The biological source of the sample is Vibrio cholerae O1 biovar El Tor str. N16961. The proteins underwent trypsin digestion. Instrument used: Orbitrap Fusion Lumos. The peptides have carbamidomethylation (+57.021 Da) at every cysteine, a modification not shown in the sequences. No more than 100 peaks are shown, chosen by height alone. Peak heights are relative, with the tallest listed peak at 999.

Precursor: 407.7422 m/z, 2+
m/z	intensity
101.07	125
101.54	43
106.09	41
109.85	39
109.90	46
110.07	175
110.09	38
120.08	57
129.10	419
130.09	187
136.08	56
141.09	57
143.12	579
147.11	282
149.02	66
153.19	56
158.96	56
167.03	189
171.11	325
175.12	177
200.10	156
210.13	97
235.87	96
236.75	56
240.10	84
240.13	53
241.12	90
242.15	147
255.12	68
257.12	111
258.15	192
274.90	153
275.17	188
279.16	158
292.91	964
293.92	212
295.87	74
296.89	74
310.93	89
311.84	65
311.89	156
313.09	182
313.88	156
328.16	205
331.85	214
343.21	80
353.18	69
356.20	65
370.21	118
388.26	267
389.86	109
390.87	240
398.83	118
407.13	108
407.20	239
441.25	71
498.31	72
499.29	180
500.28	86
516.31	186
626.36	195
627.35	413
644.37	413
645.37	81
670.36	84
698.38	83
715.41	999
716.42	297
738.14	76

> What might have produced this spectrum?
VAQQLQK
ID confidence: 0.99

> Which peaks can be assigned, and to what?
101.07 immonium Q
129.10 y1-H2O
130.09 y1-NH3
143.12 a2
147.11 y1
171.11 b2
258.15 y2-NH3
275.17 y2
328.16 internal AQQ
370.21 internal QQL
388.26 y3
441.25 internal AQQL
499.29 y4-NH3
516.31 y4
627.35 y5-NH3
644.37 y5
645.37 y5 M+1
698.38 y6-NH3
715.41 y6
716.42 y6 M+1

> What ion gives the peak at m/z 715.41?
Ion y6 is the peak at m/z 715.41: the last 6 residues (AQQLQK), charge 1+.